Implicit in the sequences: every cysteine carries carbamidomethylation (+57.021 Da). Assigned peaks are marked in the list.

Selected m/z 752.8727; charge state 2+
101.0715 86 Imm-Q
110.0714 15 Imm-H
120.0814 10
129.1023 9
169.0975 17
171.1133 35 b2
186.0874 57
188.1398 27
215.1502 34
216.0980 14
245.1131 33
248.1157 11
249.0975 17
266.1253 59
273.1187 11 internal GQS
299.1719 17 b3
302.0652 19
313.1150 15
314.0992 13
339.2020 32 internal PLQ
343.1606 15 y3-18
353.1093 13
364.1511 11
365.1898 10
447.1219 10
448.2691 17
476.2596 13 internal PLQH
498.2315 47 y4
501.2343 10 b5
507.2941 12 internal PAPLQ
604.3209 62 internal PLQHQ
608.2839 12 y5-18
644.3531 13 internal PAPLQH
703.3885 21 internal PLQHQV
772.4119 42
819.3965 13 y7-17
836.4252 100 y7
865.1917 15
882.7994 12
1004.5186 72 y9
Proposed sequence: LGQSDPAPLQHQVD
Match probability: 0.85
Modifications: none; Calculated mass: 1503.7318 Da; Precursor error: -0.6 ppm; Share of listed intensity explained: 56%; Bonds covered: 5 of 13; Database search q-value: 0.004

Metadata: Biological source: Mus musculus. The study asks whether obesity and type 2 diabetes-like metabolic conditions increase glycation, glycoxidation and carbonylation of proteins in antigen presenting cells. Dendritic cells were isolated from leptin-deficient Ob/Ob mice and age-matched C57BL/6 controls in biological triplicates, and label-free bottom-up proteomics mapped redox-mediated post-translational modifications. Proteins were digested with trypsin. The instrument used was Q Exactive HF.